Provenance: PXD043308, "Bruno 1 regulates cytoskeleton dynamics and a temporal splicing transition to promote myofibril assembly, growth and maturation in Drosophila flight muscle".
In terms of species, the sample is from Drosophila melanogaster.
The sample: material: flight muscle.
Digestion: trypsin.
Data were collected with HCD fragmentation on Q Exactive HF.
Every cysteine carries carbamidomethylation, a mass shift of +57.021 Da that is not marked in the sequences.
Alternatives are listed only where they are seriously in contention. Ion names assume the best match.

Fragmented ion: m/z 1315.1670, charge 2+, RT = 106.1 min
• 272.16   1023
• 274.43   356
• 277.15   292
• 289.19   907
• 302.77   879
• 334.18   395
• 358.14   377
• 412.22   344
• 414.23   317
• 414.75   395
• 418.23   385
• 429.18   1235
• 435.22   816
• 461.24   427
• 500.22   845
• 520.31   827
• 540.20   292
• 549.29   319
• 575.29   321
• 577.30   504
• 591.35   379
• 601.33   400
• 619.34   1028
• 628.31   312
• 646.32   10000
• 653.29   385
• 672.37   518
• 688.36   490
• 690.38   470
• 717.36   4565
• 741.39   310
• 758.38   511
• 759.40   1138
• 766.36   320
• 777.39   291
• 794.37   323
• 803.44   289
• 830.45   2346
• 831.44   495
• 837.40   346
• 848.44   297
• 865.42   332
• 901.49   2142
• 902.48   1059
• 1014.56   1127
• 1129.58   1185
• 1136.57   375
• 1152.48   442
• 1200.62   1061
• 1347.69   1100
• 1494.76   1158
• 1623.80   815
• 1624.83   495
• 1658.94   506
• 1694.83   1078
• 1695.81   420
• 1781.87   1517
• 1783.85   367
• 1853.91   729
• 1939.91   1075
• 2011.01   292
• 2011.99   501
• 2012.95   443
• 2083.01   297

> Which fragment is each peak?
272.16 (b3) | 277.15 (int(LY)) | 289.19 (y3) | 334.18 (int(GLY)) | 358.14 (int(PME)) | 418.23 (y4) | 429.18 (int(APME)) | 435.22 (b4) | 500.22 (int(PMEAA)) | 591.35 (a6) | 601.33 (b6-18) | 619.34 (b6) | 628.31 (y6-18) | 646.32 (y6) | 672.37 (b7-18) | 690.38 (b7) | 717.36 (y7) | 759.40 (b8-18) | 830.45 (y8) | 848.44 (b9) | 901.49 (y9) | 1014.56 (y10) | 1129.58 (y11) | 1200.62 (y12) | 1347.69 (y13) | 1494.76 (y14) | 1623.80 (y15) | 1694.83 (y16) | 1781.87 (y17) | 1939.91 (y19) | 2011.01 (y20)

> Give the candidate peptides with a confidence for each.
TGLYLAASASAEFFADIALAPMEAAK, probability 0.99

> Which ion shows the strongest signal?
It is y6 at m/z 646.32: the last 6 residues (PMEAAK), charge 1+.

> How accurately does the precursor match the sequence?
Referenced to the computed m/z of 1315.1645, the error is +1.9 ppm.

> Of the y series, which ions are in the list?
y3, y4, y6, y7, y8, y9, y10, y11, y12, y13, y14, y15, y16, y17, y19 and y20.